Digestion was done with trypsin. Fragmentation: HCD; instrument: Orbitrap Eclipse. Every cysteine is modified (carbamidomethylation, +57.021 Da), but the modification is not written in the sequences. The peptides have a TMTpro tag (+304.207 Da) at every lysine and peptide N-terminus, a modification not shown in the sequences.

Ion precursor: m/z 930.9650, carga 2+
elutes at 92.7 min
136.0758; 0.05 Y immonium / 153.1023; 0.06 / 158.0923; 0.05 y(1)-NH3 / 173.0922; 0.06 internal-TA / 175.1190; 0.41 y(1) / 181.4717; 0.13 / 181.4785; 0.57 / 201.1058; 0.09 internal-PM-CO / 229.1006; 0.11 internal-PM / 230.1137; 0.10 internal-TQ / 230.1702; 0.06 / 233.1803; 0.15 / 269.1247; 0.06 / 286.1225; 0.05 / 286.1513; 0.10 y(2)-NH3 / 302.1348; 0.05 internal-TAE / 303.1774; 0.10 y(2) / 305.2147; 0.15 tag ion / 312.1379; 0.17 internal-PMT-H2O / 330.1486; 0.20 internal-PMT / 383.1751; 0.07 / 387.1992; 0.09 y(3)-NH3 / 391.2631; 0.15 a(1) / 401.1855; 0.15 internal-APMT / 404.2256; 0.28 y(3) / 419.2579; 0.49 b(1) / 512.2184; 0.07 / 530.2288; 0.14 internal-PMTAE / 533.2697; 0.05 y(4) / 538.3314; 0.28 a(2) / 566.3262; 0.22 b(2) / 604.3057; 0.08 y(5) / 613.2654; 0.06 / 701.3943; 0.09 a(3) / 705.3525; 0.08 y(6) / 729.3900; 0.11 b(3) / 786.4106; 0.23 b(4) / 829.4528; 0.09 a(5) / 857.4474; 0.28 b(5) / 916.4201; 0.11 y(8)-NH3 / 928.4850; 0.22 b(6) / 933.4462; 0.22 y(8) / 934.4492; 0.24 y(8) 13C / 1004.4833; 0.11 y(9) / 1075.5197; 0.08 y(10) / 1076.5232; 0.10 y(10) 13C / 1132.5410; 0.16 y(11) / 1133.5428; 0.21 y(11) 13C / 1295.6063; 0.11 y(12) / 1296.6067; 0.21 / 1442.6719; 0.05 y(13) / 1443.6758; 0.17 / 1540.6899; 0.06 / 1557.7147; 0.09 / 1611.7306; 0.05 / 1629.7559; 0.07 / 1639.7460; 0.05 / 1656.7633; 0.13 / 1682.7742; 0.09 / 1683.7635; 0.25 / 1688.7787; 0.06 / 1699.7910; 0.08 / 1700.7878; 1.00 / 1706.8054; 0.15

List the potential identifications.
  NFYGAAPMTAETQR (confidence 0.99)